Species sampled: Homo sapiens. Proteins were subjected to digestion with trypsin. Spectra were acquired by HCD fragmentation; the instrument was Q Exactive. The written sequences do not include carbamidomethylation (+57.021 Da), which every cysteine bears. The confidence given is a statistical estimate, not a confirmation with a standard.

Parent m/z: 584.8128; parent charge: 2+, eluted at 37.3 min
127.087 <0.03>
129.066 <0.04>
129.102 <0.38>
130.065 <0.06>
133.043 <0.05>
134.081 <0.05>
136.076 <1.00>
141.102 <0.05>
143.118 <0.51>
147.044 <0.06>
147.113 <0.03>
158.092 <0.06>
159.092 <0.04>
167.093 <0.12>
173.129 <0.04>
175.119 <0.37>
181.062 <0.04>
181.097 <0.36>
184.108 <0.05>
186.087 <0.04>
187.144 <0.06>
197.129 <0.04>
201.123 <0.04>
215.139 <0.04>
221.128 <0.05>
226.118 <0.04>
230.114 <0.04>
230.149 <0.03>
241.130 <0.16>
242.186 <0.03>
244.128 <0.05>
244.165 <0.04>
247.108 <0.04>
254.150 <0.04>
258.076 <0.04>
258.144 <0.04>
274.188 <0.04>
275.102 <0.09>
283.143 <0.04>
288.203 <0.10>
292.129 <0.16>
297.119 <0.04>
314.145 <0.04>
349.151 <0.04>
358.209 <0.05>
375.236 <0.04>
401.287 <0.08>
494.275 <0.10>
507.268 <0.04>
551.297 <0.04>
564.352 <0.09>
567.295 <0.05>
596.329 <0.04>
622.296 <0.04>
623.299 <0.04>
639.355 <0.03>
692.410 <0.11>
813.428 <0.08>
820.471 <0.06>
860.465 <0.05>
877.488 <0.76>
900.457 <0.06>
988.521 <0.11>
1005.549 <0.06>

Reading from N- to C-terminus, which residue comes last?
R, arginine.

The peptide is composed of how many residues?
9 residues in total.

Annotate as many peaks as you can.
mz,ion
175.119,y1 +R
288.203,y2 +L
401.287,y3 +L
564.352,y4 +Y
692.410,y5 +Q
820.471,y6 +Q
877.488,y7 +G
1005.549,y8 +Q
292.129,b2 +YQ
349.151,b3 +G
158.092,y1-NH3
860.465,y7-NH3
988.521,y8-NH3
275.102,b2-NH3
186.087,int. QG
314.145,int. QGQ
136.076,imm Y

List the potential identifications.
YQGQQYLLR (confidence 0.99)

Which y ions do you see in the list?
y1, y2, y3, y4, y5, y6, y7 and y8.

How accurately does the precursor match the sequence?
The error is +6.3 ppm, given a calculated m/z of 584.8091.

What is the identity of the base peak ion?
mz=136.076; ion=imm Y; description=the immonium ion of tyrosine